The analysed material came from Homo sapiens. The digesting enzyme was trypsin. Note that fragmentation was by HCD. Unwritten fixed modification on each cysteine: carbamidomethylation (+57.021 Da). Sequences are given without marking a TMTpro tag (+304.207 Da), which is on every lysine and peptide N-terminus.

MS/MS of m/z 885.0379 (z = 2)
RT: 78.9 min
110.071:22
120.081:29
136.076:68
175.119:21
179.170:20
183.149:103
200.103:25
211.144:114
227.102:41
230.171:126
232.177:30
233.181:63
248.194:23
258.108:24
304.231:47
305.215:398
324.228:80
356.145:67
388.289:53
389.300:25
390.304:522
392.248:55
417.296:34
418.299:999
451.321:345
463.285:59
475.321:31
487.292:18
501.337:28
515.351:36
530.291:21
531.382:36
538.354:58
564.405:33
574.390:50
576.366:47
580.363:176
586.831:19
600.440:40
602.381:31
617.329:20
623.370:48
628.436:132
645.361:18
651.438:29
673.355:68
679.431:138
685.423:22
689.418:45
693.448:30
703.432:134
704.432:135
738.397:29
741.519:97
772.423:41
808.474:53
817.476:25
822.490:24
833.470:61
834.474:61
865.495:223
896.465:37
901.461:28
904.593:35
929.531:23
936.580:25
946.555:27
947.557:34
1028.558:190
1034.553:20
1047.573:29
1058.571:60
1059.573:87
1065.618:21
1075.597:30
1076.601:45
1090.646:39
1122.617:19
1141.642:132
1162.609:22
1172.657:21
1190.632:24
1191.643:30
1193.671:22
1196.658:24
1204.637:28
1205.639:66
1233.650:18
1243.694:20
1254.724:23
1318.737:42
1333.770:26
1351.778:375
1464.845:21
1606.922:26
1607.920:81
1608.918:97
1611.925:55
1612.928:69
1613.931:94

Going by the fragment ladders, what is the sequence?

The neutral mass is 1768.061 Da for the 2+ precursor at m/z 885.0379.

Reading from the C-terminal end, the y series starts at water plus a proton (19.018):
y1 451.321: +432.303 = K(+304.21)
y2 580.363: +129.042 = E
y3 679.431: +99.068 = V
y4 808.474: +129.043 = E
y5 865.495: +57.021 = G
y6 1028.558: +163.063 = Y
y7 1141.642: +113.084 = L/I
y8 1254.724: +113.082 = L/I
y9 1351.778: +97.054 = P
From the final y ion to the whole peptide (MH+): 417.29 = L/I with the terminal +304.21

b ladder from the N-terminus, baseline proton = 1.007:
b1 418.299: +417.292 = L/I with the terminal +304.21
b2 515.351: +97.052 = P
b3 628.436: +113.085 = L/I
b4 741.519: +113.083 = L/I
b(n) 1090.646: +349.127 = perhaps W + Y (order unknown)
Gap between the last b ion and the whole peptide (MH+, less water): 660.41 = a gap of unknown composition

The matching sequence is IPILYGEVEK, which has a calculated mass of 1768.063 Da. Caveat: nothing in these steps tells L from I.

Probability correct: 99%
Marked peaks:
ion	m/z
y1	451.321
y2	580.363
y3	679.431
y4	808.474
y5	865.495
y6	1028.558
y7	1141.642
y8	1254.724
y9	1351.778
b1	418.299
b2	515.351
b3	628.436
b4	741.519
b7	1090.646
y9-H2O	1333.770
a1	390.304
a3	600.440
PI-CO internal	183.149
PI internal	211.144
PIL internal	324.228
PILY internal	487.292
PILYGE internal	673.355
imm. Y	136.076
intact tag	305.215